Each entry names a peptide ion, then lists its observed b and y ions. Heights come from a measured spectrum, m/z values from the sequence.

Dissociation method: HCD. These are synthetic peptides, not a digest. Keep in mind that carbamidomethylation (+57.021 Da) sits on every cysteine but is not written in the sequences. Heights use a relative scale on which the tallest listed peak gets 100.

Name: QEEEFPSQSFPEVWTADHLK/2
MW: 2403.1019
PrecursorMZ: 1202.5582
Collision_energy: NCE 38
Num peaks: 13
258.108 46 b2+
260.197 8 y2+
387.151 42 b3+
397.256 63 y3+
512.283 28 y4+
516.194 28 b4+
583.320 26 y5+
684.367 53 y6+
870.447 47 y7+
969.515 28 y8+
1195.611 100 y10+
1342.679 22 y11+
1429.711 11 y12+

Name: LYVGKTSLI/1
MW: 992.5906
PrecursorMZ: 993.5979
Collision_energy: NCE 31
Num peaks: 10
277.155 100 b2+
376.223 21 b3+
433.245 17 b4+
561.340 36 b5+
618.382 35 y6+
662.387 58 b6+
717.451 24 y7+
749.419 43 b7+
862.503 36 b8+
880.514 8 y8+

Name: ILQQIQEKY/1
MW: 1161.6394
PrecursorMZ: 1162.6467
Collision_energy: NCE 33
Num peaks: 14
227.175 18 b2+
310.176 20 y2+
355.234 71 b3+
439.219 9 y3+
483.293 100 b4+
567.277 31 y4+
596.377 45 b5+
680.361 25 y5+
724.435 14 b6+
808.420 11 y6+
853.478 14 b7+
936.479 9 y7+
981.573 6 b8+
1049.563 10 y8+